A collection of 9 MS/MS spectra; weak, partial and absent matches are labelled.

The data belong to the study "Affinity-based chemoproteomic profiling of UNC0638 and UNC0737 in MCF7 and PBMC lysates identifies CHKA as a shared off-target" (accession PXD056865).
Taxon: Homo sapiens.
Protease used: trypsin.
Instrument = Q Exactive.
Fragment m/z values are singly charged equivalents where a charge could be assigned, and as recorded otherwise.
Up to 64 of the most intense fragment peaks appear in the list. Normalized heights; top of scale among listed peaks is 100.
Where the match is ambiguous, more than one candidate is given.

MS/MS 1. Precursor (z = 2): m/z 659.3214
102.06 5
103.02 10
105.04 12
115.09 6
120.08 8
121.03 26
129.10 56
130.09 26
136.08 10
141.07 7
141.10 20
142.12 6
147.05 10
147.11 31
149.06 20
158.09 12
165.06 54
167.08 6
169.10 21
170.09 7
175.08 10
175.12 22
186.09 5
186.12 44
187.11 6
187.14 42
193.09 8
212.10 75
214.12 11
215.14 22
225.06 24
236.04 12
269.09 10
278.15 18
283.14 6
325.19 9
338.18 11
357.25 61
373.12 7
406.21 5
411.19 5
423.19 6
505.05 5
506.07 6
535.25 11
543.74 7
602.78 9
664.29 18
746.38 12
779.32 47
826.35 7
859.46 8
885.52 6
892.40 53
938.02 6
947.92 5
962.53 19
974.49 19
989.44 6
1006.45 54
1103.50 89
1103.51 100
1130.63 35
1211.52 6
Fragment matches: 1103.50 y10, 129.10 y1-H2O, 1006.45 y9, 892.40 y8, 779.32 y7, 187.14 a2, 147.11 y1, 130.09 y1-NH3, 215.14 b2, 664.29 y6, 278.15 y2, 535.25 y5, 325.19 internal PNI, 602.78 y11++, 543.74 y10-NH3++, 406.21 y4, 102.06 imm(E)
First choice: ITPNIDEEGAMK (near certain, 99%)
Molecular formula: C55H92N14O21S
Precursor error: +0.0 ppm
Source protein: Dedicator of cytokinesis protein 11 (DOCK11, Q5JSL3)
Location: 1669-1680
Neutral mass: 1316.628 Da

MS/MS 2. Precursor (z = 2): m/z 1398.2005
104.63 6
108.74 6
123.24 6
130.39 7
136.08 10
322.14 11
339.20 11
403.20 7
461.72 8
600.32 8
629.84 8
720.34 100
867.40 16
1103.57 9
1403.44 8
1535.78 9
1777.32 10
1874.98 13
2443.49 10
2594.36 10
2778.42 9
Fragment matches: 720.34 y7, 867.40 y8, 322.14 b3, 136.08 imm(Y), 1535.78 y14, 403.20 y4
First choice: SYAMQVNQPLQTVLNQLFPGYGNGR (toss-up, 60%) / none of these (toss-up, 40%)
Neutral mass: 2794.386 Da

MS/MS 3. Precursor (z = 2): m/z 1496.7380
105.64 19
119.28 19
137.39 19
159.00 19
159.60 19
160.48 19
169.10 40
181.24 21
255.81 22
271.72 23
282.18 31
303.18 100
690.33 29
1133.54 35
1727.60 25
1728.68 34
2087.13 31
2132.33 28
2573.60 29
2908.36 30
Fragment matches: 303.18 y2, 1133.54 y11, 690.33 b6
First choice: YMNPAIVAPDAFDIIDLSAGGQLTTDQR (toss-up, 60%) / none of these (toss-up, 40%)
Neutral mass: 2991.461 Da

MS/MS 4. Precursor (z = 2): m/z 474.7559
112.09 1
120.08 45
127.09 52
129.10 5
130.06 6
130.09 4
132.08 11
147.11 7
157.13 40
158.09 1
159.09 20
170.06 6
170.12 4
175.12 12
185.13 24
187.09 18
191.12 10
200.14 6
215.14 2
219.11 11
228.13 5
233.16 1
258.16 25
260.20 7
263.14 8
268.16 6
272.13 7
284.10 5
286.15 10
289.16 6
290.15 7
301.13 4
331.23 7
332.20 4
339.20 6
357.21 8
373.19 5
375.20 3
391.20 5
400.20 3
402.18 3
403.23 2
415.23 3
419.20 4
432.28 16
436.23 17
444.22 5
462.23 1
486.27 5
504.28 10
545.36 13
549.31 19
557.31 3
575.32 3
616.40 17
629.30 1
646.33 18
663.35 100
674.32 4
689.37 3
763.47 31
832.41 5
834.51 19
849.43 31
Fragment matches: 663.35 y5, 120.08 imm(F), 849.43 y6, 258.16 a2, 159.09 imm(W), 549.31 y4, 646.33 y5-NH3, 436.23 y3, 175.12 y1, 272.13 y2-NH3, 200.14 internal NL-CO, 289.16 y2, 832.41 y6-NH3, 228.13 internal NL, 301.13 internal WN, 419.20 y3-NH3, 400.20 b3, 375.20 internal NLF, 112.09 imm(R-NH3), 158.09 y1-NH3
First choice: VWNLFNR (near certain, 99%)
Molecular formula: C45H65N13O10
Precursor error: -0.5 ppm
Source protein: Protein mono-ADP-ribosyltransferase PARP12 (PARP12, Q9H0J9)
Location: 513-519
Neutral mass: 947.497 Da

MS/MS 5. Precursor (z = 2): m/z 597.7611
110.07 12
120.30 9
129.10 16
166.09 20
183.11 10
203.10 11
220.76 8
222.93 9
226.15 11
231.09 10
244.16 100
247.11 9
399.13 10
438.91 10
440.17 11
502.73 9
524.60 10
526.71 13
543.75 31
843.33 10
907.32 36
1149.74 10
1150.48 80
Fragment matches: 244.16 y2, 129.10 y1-H2O, 226.15 y2-H2O, 183.11 b2-CH4SO, 247.11 b2
First choice: VM[+15.9949]C[+57.0215]DSNDLPK (toss-up, 60%) / none of these (toss-up, 40%)
Neutral mass: 1193.508 Da

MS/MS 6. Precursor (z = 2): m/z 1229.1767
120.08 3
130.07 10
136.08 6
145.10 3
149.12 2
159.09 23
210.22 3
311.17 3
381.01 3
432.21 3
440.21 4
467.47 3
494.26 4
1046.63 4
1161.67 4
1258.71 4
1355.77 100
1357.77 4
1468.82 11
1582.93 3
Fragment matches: 1355.77 y13, 1258.71 y12, 1046.63 y10, 1161.67 y11, 494.26 internal PPDAL, 440.21 b4-H2O, 120.08 imm(F)
First choice: ESLQMSLSLLPPDALVGLITFGR (toss-up, 60%) / none of these (toss-up, 40%)
Neutral mass: 2456.339 Da

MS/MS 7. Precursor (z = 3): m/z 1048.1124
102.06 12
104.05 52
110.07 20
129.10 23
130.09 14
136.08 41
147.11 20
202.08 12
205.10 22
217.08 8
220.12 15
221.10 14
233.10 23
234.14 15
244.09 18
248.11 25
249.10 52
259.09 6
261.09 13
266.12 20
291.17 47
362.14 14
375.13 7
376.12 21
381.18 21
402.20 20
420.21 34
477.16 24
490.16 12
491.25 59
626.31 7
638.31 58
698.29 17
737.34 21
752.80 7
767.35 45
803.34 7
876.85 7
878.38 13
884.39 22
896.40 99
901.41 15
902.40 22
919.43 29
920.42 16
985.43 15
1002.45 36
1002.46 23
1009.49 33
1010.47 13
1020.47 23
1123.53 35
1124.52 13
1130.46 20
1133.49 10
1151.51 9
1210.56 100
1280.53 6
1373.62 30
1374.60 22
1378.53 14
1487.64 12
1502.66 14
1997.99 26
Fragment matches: 1210.56 y11, 896.40 y8, 491.25 y5, 638.31 y6, 249.10 b2-NH3, 104.05 imm(M), 291.17 y3, 767.35 y7, 136.08 imm(Y), 1123.53 y10, 420.21 y4, 1009.49 y9, 1373.62 y12, 919.43 b9, 248.11 b2-H2O, 477.16 internal TMED, 233.10 internal TM, 1020.47 b10, 129.10 y1-H2O, 1002.46 b10-H2O, 205.10 internal TM-CO, 902.40 b9-NH3, 376.12 internal MED, 381.18 internal PPAD, 147.11 y1, 266.12 b2, 402.20 y4-H2O, 110.07 imm(H), 244.09 internal NE, 698.29 b13++, 234.14 y2, 901.41 b9-H2O, 1502.66 y13, 130.09 y1-NH3, 362.14 internal TME, 878.38 y8-H2O, 261.09 internal ME, 490.16 internal EDMN, 202.08 internal SN, 102.06 imm(E), 1133.49 b11-H2O, 1151.51 b11, 803.34 b8-NH3, 876.85 b16-NH3++, 375.13 internal MNE, 259.09 internal EE
First choice: QHPPADSSVTMEDMNEYSNIEEFAEGSK (near certain, 99%)
Molecular formula: C131H196N34O52S2
Precursor error: -0.8 ppm
Source protein: Heterogeneous nuclear ribonucleoprotein D-like (HNRNPDL, O14979)
Location: 110-137
Neutral mass: 3141.315 Da

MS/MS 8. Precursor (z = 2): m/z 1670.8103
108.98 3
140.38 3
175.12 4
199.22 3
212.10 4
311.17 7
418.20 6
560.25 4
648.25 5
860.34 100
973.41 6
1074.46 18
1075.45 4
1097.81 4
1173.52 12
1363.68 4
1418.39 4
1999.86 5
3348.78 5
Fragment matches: 860.34 y7, 1074.46 y9, 1173.52 y10, 311.17 internal PNV, 973.41 y8, 418.20 y3, 648.25 y5, 212.10 internal PN, 175.12 y1
First choice: INSSPNVNTTASGVEDLNIIQVTIPDDDNER (toss-up, 60%) / none of these (toss-up, 40%)
Neutral mass: 3339.606 Da

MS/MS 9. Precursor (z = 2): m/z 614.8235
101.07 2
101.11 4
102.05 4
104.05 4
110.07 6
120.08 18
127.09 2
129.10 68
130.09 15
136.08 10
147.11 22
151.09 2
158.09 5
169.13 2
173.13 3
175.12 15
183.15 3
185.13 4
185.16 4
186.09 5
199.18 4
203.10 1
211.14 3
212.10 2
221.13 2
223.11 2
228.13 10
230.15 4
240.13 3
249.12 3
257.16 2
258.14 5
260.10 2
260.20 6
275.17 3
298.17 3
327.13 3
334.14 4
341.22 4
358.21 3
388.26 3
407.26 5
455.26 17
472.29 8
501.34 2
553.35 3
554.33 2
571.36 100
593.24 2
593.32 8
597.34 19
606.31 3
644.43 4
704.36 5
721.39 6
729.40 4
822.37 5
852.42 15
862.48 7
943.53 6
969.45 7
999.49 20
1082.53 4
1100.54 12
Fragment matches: 129.10 y1-H2O, 147.11 y1, 999.49 y8, 120.08 imm(F), 130.09 y1-NH3, 852.42 y7, 1100.54 y9, 593.32 y5, 969.45 b8, 260.20 y2, 721.39 y6, 822.37 b7, 407.26 y3, 704.36 y6-NH3, 334.14 internal GEF, 104.05 imm(M), 230.15 b2, 1082.53 b9, 102.05 imm(E), 101.11 a1, 606.31 parent-NH3++, 101.07 imm(Q)
First choice: KTFMQGEFLK (near certain, 99%)
Molecular formula: C57H89N13O15S
Precursor error: +0.2 ppm
Source protein: Protein SLFN14 (SLFN14, P0C7P3)
Location: 646-655
Neutral mass: 1227.632 Da